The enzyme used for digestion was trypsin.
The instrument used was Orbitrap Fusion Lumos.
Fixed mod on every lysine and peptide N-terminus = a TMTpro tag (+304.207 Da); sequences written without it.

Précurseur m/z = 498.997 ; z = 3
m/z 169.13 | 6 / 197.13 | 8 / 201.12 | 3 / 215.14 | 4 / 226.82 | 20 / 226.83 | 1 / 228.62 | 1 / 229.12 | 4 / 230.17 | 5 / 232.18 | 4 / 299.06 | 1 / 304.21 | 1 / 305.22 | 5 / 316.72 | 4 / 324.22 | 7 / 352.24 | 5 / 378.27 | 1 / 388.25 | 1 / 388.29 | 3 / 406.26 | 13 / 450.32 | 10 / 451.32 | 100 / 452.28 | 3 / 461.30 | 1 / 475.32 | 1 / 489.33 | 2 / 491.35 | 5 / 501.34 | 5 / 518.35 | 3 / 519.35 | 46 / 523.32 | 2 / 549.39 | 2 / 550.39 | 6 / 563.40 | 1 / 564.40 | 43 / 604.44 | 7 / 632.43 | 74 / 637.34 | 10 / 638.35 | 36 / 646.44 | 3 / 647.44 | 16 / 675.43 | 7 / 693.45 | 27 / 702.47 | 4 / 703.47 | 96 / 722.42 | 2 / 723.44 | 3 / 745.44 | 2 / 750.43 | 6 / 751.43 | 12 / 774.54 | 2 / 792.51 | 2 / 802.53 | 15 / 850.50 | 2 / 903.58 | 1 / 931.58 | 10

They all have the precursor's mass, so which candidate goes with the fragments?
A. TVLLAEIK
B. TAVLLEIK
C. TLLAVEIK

Answer: C

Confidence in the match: confident, 99%
Assignments: 451.32 -> y1, 564.40 -> y2, 693.45 -> y3, 792.51 -> y4, 406.26 -> b1, 519.35 -> b2, 632.43 -> b3, 703.47 -> b4, 802.53 -> b5, 931.58 -> b6, 388.25 -> y4-NH3++, 501.34 -> b2-H2O, 378.27 -> a1, 491.35 -> a2, 604.44 -> a3, 774.54 -> a5, 903.58 -> a6, 201.12 -> internal VE-CO, 229.12 -> internal VE, 305.22 -> whole tag
Probably co-isolated: FADIVPVK, 3+, precursor 499.65. Ions: 523.32 -> b2, 550.39 -> y2, 638.35 -> b3, 647.44 -> y3, 751.43 -> b4, 850.50 -> b5